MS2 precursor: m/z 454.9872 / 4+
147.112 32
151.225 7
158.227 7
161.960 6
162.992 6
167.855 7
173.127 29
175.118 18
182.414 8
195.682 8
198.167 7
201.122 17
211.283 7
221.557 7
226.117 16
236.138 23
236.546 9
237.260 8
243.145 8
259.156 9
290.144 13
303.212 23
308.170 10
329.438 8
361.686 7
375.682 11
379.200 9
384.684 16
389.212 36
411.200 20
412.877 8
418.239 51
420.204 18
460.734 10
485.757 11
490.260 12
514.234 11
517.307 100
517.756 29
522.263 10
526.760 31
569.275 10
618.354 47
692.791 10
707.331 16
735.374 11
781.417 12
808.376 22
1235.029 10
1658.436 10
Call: (ac)-M(ox)KVDVHAVNFTVDRK (99%)
Elemental formula: C79H129N23O24S | Mass error: -5.7 ppm | Intensity explained: 56% | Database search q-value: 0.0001 | Protein: Sigma 54 modulation protein/ribosomal protein S30EA (Fjoh_1935, A5FIJ8) | Stretches of unproven order: M1-H6, V8-N9
Fragment matches: y4 = 517.307; y3 = 418.239; y5 = 618.354; y1 = 147.112; b9^2 = 526.760; int. TV-CO = 173.127; b9-H2O^2 = 517.756; y2 = 303.212; b7-H2O^2 = 411.200; b7^2 = 420.204; int. TV = 201.122; b6^2 = 384.684; b6-H2O^2 = 375.682; b4-H2O = 514.234; int. VHA = 308.170; b8-H2O^2 = 460.734; y4^2 = 259.156

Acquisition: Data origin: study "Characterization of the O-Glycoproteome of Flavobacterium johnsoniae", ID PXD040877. Taxonomy: Flavobacterium johnsoniae UW101. Sample conditions: strain: UW101; material: soluble fraction; extract: SDS-PAGE gel bands, trypsin digest. The enzyme used for digestion was trypsin. The measurements were made on Orbitrap Fusion Lumos.